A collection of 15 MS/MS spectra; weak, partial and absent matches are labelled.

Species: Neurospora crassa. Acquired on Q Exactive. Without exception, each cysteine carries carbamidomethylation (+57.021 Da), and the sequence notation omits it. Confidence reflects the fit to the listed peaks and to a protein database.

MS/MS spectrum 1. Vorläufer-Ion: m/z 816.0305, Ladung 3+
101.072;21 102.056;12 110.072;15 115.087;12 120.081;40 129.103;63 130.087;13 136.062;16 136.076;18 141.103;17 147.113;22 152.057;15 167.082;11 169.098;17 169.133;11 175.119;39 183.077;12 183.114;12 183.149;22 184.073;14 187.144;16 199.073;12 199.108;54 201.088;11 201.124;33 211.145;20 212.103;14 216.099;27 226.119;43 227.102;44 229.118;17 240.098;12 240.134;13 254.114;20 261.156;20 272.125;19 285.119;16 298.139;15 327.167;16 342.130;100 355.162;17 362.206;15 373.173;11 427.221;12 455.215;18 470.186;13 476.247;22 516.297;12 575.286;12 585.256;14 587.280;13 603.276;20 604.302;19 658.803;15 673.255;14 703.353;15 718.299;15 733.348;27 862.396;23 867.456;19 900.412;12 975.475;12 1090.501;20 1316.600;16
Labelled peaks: -
Candidate peptides: unknown

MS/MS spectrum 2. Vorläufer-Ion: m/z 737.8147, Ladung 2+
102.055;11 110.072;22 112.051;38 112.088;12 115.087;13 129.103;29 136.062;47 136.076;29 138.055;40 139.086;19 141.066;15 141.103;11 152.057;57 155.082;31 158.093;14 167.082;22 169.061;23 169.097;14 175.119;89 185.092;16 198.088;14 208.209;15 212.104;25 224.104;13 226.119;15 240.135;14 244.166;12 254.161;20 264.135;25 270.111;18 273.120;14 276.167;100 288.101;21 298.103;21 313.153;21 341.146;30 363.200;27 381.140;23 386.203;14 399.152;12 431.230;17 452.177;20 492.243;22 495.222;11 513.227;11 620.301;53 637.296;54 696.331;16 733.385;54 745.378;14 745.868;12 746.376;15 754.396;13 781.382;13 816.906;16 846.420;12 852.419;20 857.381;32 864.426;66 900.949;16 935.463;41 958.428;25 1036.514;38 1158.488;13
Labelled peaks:
175.119: y1 +R
363.200: y3 +TS
492.243: y4 +E
620.301: y5 +Q
733.385: y6 +I
864.426: y7 +M
935.463: y8 +A
1036.514: y9 +T
158.093: y1-NH3
846.420: y7-H2O
155.082: b2-H3PO4
212.104: b3-H3PO4
341.146: b4-H3PO4
513.227: b6-H3PO4
102.055: Imm-E
112.088: Imm-R-NH3
Candidate peptides:
  AT[+79.9663]GETAMIQETSR (0.99)
PTMs: phosphorylation on T2 | Calculated mass: 1473.6171 Da | Order not shown by the fragments: A1-E4, T11-S12

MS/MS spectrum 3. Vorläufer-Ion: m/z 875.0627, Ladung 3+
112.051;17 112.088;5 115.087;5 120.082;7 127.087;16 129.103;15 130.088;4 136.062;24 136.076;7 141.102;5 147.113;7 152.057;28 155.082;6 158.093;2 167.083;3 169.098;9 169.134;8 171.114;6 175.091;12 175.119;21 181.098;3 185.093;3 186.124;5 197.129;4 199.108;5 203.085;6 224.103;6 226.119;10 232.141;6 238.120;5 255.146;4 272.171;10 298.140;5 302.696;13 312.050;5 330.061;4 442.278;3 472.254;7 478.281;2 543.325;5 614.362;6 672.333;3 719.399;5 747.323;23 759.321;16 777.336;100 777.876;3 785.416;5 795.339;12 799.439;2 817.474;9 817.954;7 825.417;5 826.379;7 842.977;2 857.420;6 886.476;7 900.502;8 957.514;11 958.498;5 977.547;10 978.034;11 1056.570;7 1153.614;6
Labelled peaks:
175.119: y1 +R
272.171: y2 +P
442.278: y4 +GI
543.325: y5 +T
614.362: y6 +A
799.439: y8 +NA
886.476: y9 +S
957.514: y10 +A
1056.570: y11 +V
719.399: y14^2+ +RQP
203.085: b2 +AM
158.093: y1-NH3
255.146: y2-NH3
900.502: y18-H3PO4^2+
977.547: y20-H3PO4^2+
175.091: a2
112.088: Imm-R-NH3
978.034: y20-H3PO4^2+ M+1
Candidate peptides:
  AMSDS[+79.9663]PGPS[+79.9663]PVRQPVASNAATGIPR (0.70)
  AMS[+79.9663]DSPGPS[+79.9663]PVRQPVASNAATGIPR (0.30)
Localization is not certain.

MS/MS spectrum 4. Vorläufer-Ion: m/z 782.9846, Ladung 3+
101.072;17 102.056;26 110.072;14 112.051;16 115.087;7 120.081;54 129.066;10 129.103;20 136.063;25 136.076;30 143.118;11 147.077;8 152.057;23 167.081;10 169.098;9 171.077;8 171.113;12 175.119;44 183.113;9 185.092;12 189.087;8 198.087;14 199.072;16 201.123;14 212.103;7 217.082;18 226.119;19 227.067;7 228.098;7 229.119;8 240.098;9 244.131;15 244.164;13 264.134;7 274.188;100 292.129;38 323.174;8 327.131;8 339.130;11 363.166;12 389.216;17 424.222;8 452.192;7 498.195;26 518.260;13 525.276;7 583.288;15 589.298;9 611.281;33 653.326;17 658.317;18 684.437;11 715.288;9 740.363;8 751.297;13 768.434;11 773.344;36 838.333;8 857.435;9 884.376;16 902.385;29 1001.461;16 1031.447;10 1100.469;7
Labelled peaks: -
Candidate peptides: none found

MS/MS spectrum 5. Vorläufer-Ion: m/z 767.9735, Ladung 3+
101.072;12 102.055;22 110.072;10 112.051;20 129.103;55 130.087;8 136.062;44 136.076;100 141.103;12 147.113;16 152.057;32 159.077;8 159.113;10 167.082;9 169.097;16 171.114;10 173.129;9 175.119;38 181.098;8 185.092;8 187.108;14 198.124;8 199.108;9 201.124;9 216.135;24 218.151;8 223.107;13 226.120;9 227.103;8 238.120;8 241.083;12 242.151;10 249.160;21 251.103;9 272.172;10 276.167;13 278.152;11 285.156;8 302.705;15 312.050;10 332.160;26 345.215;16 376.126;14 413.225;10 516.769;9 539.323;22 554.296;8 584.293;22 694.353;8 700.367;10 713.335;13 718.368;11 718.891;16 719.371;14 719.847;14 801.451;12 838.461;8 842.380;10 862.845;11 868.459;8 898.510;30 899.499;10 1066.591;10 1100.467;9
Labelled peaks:
175.119: y1 +R
276.167: y2 +T
413.225: y3 +H
584.293: y5 +GN
713.335: y6 +E
842.380: y7 +E
1100.467: y9 +EE
187.108: b2 +VS
169.097: b2-H2O
332.160: b3-H2O
159.113: a2
101.072: Imm-Q
102.055: Imm-E
110.072: Imm-H
136.076: Imm-Y
Candidate peptides:
  VSYIQGEET[+79.9663]DEEEEGNHTR (0.75)
  VS[+79.9663]YIQGEETDEEEEGNHTR (0.15)
Localization is not certain.

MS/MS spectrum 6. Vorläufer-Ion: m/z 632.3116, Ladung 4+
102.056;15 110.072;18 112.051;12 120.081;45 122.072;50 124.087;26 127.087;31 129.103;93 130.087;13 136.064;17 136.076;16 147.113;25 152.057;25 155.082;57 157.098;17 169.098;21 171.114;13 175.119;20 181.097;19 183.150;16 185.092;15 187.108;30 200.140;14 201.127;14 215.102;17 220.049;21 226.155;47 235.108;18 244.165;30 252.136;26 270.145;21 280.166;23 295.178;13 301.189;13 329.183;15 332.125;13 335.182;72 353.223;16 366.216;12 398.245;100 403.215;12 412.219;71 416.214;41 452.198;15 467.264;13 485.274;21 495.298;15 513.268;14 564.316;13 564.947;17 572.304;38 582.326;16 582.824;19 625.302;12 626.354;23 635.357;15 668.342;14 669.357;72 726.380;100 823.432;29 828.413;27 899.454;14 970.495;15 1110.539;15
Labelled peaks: -
Candidate peptides: no confident match

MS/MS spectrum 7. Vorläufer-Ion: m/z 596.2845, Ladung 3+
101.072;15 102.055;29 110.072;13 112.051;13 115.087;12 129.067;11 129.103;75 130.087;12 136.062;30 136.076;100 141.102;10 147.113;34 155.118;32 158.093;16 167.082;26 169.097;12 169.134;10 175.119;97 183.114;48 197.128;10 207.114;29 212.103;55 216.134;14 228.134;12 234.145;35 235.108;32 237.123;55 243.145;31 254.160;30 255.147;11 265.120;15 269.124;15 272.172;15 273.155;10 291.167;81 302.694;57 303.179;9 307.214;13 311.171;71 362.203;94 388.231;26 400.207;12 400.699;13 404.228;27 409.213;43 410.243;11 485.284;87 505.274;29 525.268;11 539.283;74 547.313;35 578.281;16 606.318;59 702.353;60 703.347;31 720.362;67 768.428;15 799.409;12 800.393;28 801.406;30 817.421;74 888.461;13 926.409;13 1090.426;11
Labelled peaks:
175.119: y1 +R
303.179: y2 +Q
404.228: y3 +T
505.274: y4 +T
606.318: y5 +T
720.362: y6 +N
817.421: y7 +P
409.213: y7^2+
888.461: y8 +A
158.093: y1-NH3
703.347: y6-NH3
799.409: y7-H2O
800.393: y7-NH3
400.207: y7-H2O^2+
400.699: y7-NH3^2+
183.114: b2-H3PO4
311.171: b3-H3PO4
410.243: b4-H3PO4
539.283: b5-H3PO4
702.353: b6-H3PO4
801.406: b7-H3PO4
141.102: AP-CO internal
169.097: AP internal
212.103: PN internal
228.134: VQ internal
101.072: Imm-Q
102.055: Imm-E
136.076: Imm-Y
Candidate peptides:
  T[+79.9663]VQVEYVAPNTTTQR (0.99)
PTMs: phosphorylation on T1 | Calculated mass: 1785.8298 Da | Order not shown by the fragments: T1-V7

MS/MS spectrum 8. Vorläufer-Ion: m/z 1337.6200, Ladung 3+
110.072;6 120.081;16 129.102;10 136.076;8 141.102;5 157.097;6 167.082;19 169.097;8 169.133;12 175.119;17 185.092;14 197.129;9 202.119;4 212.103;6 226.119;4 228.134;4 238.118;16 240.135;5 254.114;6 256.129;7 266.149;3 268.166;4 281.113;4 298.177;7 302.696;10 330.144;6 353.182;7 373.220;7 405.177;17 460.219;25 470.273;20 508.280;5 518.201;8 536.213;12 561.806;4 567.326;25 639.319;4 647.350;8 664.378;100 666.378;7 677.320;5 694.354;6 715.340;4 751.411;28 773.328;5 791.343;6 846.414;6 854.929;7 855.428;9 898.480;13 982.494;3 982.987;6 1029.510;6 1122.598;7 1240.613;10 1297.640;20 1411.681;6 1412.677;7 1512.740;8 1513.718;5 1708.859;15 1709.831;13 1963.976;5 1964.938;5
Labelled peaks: -
Candidate peptides: unknown

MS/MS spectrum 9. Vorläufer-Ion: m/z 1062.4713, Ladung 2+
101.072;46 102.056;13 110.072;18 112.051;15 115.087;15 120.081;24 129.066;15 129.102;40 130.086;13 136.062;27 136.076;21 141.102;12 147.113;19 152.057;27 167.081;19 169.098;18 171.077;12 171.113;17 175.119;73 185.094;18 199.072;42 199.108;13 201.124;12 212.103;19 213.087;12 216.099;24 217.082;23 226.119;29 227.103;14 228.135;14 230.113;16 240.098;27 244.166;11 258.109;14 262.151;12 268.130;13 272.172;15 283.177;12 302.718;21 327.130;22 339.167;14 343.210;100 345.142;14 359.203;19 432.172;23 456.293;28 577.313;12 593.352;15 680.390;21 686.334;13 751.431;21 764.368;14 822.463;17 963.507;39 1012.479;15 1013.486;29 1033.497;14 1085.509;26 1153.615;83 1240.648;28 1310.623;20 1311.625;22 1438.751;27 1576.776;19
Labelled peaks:
175.119: y1 +R
343.210: y3 +PA
456.293: y4 +L
593.352: y5 +H
680.390: y6 +S
751.431: y7 +A
822.463: y8 +A
1153.615: y11 +PSF
577.313: y11^2+
1240.648: y12 +S
1438.751: y14 +PT
217.082: b2 +DT
345.142: b3 +Q
432.172: b4 +S
199.072: b2-H2O
327.130: b3-H2O
1013.486: p-H3PO4^2+
141.102: PA-CO internal
167.081: SP-H2O internal
169.098: PA internal
171.113: PT-CO internal
185.094: SP internal
199.108: PT internal
212.103: TQ-H2O internal
216.099: QS internal
230.113: TQ internal
101.072: Imm-Q
110.072: Imm-H
120.081: Imm-F
Candidate peptides:
  DTQSSS[+79.9663]PTSPSFAASHLPAR (0.60)
  DTQSS[+79.9663]SPTSPSFAASHLPAR (0.30)
  DTQS[+79.9663]SSPTSPSFAASHLPAR (0.05)
Localization is not certain.

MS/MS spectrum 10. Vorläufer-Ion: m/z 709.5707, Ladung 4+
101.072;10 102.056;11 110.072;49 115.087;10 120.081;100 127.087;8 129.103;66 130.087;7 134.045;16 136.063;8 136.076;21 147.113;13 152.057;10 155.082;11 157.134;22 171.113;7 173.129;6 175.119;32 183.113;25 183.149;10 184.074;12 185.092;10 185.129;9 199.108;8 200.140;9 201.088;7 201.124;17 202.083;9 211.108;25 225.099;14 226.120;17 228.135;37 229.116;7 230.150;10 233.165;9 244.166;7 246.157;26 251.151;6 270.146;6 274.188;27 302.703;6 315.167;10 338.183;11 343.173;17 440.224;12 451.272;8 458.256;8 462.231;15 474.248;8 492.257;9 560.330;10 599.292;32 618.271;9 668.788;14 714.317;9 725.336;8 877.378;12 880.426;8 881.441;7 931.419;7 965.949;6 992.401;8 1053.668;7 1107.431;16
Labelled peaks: -
Candidate peptides: unknown

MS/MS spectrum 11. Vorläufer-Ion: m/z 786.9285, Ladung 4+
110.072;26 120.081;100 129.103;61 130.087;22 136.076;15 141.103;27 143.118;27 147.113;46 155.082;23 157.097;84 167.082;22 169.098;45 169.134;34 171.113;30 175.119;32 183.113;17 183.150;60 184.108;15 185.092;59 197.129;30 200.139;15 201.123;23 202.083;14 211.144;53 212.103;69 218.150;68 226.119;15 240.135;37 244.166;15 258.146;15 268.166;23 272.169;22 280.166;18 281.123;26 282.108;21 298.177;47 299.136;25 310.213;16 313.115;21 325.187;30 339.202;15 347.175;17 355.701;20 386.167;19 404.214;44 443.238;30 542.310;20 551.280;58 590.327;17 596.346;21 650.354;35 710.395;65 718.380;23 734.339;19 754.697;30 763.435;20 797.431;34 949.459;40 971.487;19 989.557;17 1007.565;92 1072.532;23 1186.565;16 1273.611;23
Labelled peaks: -
Candidate peptides: none found

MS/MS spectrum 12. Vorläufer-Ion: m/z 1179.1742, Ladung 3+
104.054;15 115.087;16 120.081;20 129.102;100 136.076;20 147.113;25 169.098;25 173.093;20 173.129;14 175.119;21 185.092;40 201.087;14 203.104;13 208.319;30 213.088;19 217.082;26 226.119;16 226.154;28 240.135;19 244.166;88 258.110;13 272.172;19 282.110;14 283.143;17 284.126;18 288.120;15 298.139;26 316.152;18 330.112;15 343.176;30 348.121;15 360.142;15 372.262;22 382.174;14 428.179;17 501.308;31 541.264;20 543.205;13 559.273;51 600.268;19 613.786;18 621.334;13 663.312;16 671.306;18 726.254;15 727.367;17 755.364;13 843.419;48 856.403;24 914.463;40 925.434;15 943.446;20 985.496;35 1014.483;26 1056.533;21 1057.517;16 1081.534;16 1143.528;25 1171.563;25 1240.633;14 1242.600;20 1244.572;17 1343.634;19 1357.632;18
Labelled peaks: -
Candidate peptides: unidentified

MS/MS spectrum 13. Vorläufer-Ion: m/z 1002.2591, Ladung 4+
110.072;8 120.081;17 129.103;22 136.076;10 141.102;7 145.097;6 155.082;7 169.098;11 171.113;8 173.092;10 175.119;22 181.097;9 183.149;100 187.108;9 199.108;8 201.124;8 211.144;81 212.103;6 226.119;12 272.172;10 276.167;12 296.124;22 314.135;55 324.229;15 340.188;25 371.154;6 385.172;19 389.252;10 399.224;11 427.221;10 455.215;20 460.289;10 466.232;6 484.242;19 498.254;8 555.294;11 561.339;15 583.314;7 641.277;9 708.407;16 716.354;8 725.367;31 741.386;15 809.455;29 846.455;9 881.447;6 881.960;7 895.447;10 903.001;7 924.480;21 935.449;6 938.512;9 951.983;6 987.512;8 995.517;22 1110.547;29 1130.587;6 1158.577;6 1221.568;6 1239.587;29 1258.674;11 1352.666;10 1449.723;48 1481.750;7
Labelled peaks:
175.119: y1 +R
276.167: y2 +T
389.252: y3 +L
460.289: y4 +A
561.339: y5 +T
708.407: y6 +F
809.455: y7 +T
924.480: y8 +D
995.517: y9 +A
1110.547: y10 +D
1239.587: y11 +E
1352.666: y12 +L
1449.723: y13 +P
725.367: y13^2+
211.144: b2 +LP
324.229: b3 +L
1258.674: b11
895.447: b16^2+
951.983: b17^2+ +I
987.512: b18^2+ +A
1221.568: y11-H2O
716.354: y13-H2O^2+
741.386: b14-H3PO4^2+
846.455: b16-H3PO4^2+
903.001: b17-H3PO4^2+
938.512: b18-H3PO4^2+
183.149: a2
141.102: AP-CO internal
145.097: TA-CO internal
155.082: PG internal
169.098: AP internal
171.113: IG internal
173.092: TA internal
181.097: TP-H2O internal
199.108: TP internal
296.124: PTD-H2O internal
314.135: PTD internal
340.188: PIE internal
385.172: APTD internal
427.221: PTDI internal
455.215: PLED internal
484.242: PTDIG internal
583.314: PTDIGV internal
641.277: PLEDAD internal
110.072: Imm-H
120.081: Imm-F
Candidate peptides:
  LPLPIEEEVHTPGS[+79.9663]PIIAPTDIGVPLEDADTFTALTR at M+1 (0.85)
  LPLPIEEEVHT[+79.9663]PGSPIIAPTDIGVPLEDADTFTALTR at M+1 (0.10)
Localization is not certain.
PTMs: phosphorylation on S14 | Calculated mass: 4004.0071 Da | Order not shown by the fragments: L1-P2, P4-T11, P12-I16, P19-V24

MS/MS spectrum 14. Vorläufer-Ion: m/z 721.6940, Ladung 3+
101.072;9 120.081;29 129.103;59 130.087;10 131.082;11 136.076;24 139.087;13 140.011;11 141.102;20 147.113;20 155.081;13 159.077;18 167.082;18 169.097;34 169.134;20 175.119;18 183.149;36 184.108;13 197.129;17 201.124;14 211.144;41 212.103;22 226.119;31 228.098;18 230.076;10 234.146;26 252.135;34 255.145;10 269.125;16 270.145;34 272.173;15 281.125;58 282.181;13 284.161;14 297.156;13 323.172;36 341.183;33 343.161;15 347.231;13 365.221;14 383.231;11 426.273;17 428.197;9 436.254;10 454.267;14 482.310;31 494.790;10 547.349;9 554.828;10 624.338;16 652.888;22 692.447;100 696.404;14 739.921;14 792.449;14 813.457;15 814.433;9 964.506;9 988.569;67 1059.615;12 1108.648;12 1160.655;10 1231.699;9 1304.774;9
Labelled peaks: -
Candidate peptides: unassigned

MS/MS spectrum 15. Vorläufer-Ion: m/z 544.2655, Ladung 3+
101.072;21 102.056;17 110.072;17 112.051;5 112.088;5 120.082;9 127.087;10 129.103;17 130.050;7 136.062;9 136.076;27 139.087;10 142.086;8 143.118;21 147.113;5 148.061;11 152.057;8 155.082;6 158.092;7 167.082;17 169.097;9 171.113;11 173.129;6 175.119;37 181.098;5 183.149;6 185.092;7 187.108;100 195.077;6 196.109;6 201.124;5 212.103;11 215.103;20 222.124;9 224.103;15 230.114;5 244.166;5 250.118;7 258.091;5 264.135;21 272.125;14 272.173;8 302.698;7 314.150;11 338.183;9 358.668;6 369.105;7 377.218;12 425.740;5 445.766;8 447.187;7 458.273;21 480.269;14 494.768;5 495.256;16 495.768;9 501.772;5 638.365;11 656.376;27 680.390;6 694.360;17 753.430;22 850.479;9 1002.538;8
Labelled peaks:
175.119: y1 +R
458.273: y4 +PSV
656.376: y6 +PT
753.430: y7 +P
377.218: y7^2+
850.479: y8 +P
425.740: y8^2+
215.103: b2 +DV
272.125: b3 +G
158.092: y1-NH3
638.365: y6-H2O
495.256: b5-H2O
187.108: a2
101.072: Imm-Q
112.088: Imm-R-NH3
Candidate peptides:
  DVGIQTS[+79.9663]PPPTPSVR (0.85)
  DVGIQT[+79.9663]SPPPTPSVR (0.15)
Localization is not certain.
PTMs: phosphorylation on S7 | Calculated mass: 1629.7764 Da | Order not shown by the fragments: D1-V2, I4-S7, P10-T11, P12-V14